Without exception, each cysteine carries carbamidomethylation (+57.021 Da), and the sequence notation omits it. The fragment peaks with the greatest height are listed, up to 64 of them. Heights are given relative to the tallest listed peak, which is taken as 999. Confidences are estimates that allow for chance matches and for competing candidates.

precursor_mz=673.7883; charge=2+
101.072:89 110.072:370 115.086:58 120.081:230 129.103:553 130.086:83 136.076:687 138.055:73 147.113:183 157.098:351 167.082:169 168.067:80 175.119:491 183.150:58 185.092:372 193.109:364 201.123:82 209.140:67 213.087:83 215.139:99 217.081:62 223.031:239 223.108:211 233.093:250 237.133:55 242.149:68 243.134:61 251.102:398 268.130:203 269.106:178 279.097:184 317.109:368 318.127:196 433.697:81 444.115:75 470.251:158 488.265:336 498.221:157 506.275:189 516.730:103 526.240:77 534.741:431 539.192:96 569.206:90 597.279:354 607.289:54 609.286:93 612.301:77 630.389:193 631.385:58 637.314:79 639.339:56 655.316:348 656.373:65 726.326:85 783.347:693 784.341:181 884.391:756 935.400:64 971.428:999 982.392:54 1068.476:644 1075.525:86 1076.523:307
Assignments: 175.12 y_1, 498.22 y_3, 597.28 y_4, 726.33 y_5, 783.35 y_6, 884.39 y_7, 971.43 y_8, 1068.48 y_9, 534.74 y_9++, 279.10 b_2, 318.13 y_2-NH3, 433.70 y_7-H2O++, 251.10 a_2, 157.10 internal PS-CO, 167.08 internal PS-H2O, 185.09 internal PS, 213.09 internal DP, 136.08 Imm-Y
Proposed peptide: YDPSTGEVYCR, probability 0.99
Matched intensity: 51% | Bonds covered: 8 of 10 | Observed mass: 1345.562 Da

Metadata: The origin of the sample is Homo sapiens. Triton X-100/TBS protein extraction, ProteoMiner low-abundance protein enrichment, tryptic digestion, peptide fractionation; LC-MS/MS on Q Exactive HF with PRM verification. Sample details: material: liver tissue; method: LC-MS/MS, Q Exactive HF. Dissociation method: HCD.